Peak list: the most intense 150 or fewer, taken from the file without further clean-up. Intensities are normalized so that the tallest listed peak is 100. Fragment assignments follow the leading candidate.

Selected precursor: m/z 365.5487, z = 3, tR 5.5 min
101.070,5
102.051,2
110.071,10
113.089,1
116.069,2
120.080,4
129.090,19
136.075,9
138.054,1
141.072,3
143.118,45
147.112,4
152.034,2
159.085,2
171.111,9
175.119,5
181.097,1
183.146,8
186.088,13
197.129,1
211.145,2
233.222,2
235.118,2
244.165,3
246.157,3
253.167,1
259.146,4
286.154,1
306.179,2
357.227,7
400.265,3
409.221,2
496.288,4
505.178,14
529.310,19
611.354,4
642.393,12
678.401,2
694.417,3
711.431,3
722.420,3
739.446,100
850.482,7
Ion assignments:
  147.112 y1
  244.165 y2
  400.265 y3
  529.310 y4
  642.393 y5
  739.446 y6
  171.111 b2
  722.420 y6-NH3
  850.482 y7-NH3
  143.118 a2
  186.088 internal GQ
  211.145 internal PI
  496.288 internal PIER
  101.070 imm. Q
Leading candidate: AVGQPIERPK
ID confidence: secure, 99%
Matched intensity: 65%

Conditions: Digest: trypsin.